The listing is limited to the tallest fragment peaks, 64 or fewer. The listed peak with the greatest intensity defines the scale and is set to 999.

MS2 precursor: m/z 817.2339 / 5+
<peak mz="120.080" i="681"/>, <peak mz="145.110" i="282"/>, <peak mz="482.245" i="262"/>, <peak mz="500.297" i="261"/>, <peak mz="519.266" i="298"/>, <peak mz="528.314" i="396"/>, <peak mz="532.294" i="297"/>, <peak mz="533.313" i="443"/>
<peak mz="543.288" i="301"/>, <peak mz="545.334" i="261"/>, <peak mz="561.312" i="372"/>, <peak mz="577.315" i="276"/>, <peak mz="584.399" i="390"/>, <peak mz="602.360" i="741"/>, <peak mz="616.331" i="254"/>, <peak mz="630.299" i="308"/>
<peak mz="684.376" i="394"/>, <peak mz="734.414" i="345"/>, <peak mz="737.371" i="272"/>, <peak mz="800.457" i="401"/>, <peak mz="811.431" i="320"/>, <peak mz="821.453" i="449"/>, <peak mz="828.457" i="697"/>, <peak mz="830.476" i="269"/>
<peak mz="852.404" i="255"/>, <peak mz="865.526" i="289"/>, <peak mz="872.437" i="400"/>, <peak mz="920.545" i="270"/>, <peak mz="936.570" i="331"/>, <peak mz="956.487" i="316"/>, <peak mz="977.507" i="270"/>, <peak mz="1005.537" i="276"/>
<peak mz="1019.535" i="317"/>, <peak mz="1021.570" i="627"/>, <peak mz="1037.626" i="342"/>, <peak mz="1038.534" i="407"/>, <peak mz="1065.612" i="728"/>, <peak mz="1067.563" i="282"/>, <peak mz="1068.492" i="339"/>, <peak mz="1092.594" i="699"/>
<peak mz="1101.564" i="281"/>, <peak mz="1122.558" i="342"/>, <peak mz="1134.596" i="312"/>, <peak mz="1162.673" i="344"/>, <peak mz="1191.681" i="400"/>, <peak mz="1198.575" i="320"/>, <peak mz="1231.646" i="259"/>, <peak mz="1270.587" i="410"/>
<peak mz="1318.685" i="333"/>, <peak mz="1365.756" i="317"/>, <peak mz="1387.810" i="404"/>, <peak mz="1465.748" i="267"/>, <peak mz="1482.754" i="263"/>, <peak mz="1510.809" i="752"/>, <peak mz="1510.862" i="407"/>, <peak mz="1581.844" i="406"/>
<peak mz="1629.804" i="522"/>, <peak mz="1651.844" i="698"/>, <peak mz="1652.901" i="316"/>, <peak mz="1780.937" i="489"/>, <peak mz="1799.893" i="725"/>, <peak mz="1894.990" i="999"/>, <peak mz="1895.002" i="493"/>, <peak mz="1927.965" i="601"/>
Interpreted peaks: 602.360 = y(6); 1482.754 = y(13); 1629.804 = y(14); 1799.893 = y(16); 1927.965 = y(17); 545.334 = b(3); 828.457 = b(6); 1510.809 = b(11); 1581.844 = b(12); 1652.901 = b(13); 1780.937 = b(14); 1895.002 = b(15); 1019.535 = y(9)-NH3; 528.314 = b(3)-NH3; 811.431 = b(6)-NH3; 1005.537 = b(8)-NH3; 800.457 = a(6); 120.080 = imm F; 145.110 = tag ion
Hits:
- [iTRAQ4plex]-LMRPGEPPTK[iTRAQ4plex]DAAQNLFQGLFFSPDRYDLSAVGR 90%
Modified residues: an iTRAQ 4-plex tag on the N-terminus and an iTRAQ 4-plex tag on K10
Chemical formula: C178[13C]6H285N49[15N]2O52S
Theoretical neutral mass: 4081.1087 Da
Error: +6.0 ppm
Matched intensity: 35%
Bonds covered: 12 of 33
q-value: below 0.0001
Protein match: DNA-directed RNA polymerase subunit beta (rpoB, B5ELX2)
Protein's organism: Acidithiobacillus ferrooxidans
Further peaks fit a co-eluting peptide: [iTRAQ4plex]-IRGLPPSAEPVVATVSALEFVR, charge 3, m/z 818.14; its peaks: 584.399 = b(4); 734.414 = y(6); 821.453 = y(7); 936.570 = b(8); 1021.570 = y(9); 1065.612 = b(9); 1162.673 = b(10)

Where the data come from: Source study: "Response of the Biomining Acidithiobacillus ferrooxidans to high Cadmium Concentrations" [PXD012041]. Species sampled: Acidithiobacillus ferrooxidans ATCC 53993. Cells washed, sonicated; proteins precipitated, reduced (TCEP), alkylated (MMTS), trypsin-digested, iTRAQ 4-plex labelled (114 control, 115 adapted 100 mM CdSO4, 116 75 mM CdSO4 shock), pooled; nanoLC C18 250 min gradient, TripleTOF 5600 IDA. Sample details: strain: ATCC 53993; material: cells; itraq mix: control (114), adapted to 100 mM CdSO4 (115), 60 min shock in 75 mM CdSO4 (116). The protein sample was treated with trypsin for digestion. Instrument | TripleTOF 5600.